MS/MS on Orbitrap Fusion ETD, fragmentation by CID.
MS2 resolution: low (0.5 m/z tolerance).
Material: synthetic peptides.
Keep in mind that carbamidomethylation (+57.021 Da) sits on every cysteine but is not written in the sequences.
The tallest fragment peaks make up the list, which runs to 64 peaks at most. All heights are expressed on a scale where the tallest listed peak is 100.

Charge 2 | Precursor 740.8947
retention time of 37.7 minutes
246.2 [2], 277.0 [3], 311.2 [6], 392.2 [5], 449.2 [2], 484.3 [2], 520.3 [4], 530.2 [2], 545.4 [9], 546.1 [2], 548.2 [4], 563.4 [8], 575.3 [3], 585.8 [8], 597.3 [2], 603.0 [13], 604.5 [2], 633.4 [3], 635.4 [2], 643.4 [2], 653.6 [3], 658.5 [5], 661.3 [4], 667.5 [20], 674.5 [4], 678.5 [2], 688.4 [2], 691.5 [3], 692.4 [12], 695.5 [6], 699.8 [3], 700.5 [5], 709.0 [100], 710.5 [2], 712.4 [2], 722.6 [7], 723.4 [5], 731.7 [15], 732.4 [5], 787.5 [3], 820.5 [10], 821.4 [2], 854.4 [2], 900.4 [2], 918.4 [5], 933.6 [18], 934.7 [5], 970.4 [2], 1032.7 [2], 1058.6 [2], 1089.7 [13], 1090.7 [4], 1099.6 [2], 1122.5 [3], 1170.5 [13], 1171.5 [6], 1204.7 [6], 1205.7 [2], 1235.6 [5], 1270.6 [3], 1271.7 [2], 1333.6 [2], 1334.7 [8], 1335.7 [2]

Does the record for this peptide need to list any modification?
Yes. Reportable: oxidation on M1.

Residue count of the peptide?
The peptide has 13 residues.

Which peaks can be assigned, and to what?
246.2: y2+; 563.4: y5+; 692.4: y6+; 820.5: y7+; 933.6: y8+; 1032.7: y9+; 1089.7: y10+; 1204.7: y11+; 603.0: y11++; 667.5: y12++; 277.0: b2+; 392.2: b3+; 449.2: b4+; 548.2: b5+; 661.3: b6+; 918.4: b8+; 1122.5: b10+; 1235.6: b11+; 1334.7: b12+; 674.5: y6-H2O+; 530.2: b5-H2O+; 900.4: b8-H2O+; 520.3: a5+; 633.4: a6+; 545.4: y5-H2O+ or y10++; 731.7: precursor-H2O++; 821.4: y7+ M+1; 934.7: y8+ M+1; 1090.7: y10+ M+1; 1205.7: y11+ M+1; 1335.7: b12+ M+1

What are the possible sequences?
1) M[Oxidation]EDGVLKEGFLVK: very high